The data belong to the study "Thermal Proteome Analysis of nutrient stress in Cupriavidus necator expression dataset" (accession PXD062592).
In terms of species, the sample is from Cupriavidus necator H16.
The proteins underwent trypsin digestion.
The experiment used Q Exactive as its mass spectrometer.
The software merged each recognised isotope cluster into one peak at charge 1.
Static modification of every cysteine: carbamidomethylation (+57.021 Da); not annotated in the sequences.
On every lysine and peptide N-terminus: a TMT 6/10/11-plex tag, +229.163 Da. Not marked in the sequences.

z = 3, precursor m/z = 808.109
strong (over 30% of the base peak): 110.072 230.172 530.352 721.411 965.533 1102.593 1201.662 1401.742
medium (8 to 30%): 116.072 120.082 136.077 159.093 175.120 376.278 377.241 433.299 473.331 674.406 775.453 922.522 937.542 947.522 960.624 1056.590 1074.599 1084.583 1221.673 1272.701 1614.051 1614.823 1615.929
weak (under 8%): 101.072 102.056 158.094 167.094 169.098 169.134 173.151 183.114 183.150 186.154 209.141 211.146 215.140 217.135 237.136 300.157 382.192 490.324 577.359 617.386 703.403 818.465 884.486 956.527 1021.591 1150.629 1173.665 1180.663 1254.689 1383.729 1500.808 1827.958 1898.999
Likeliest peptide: unassigned
Measured neutral mass: 2421.305 Da